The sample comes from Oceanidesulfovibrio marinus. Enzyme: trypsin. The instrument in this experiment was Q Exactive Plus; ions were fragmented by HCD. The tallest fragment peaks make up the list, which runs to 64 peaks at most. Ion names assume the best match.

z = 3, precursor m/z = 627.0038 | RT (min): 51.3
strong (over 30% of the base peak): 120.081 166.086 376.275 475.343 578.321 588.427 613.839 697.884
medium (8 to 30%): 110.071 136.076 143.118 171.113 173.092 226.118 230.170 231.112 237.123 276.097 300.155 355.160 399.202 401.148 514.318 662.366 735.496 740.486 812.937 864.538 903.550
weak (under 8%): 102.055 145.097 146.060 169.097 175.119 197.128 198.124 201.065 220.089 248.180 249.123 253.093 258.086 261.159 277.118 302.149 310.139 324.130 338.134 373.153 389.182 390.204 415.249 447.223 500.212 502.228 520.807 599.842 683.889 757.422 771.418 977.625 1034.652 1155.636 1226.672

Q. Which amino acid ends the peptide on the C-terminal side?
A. Phenylalanine, F.

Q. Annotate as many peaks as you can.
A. 110.071 is immonium H; 120.081 is immonium F; 136.076 is immonium Y; 145.097 is internal TA-CO; 166.086 is y1+; 169.097 is internal AP; 173.092 is internal TA; 230.170 is tag ion; 231.112 is internal FT-H2O; 237.123 is y2+; 249.123 is internal FT; 253.093 is internal HD; 324.130 is internal HDA; 355.160 is internal DAPA; 415.249 is b2+; 514.318 is b3+; 520.807 is b7++; 578.321 is b8++; 613.839 is b9++; 662.366 is b10++; 697.884 is b11++; 740.486 is b5+; 771.418 is b12++; 812.937 is b13-H2O++; 903.550 is b6+; 1155.636 is b8+; 1226.672 is b9+

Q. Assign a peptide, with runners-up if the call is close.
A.
- [+229.1629]-GQVLLYHDAPAFTAF - 99%

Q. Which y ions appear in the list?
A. y1 and y2.

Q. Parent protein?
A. SpoIID/LytB domain-containing protein (E8L03_00835, A0ABX6NCS7), residues 353 to 367 (shared; other genes: 1).

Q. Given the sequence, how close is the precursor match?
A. Error in ppm: +0.9 (calculated m/z 627.0032).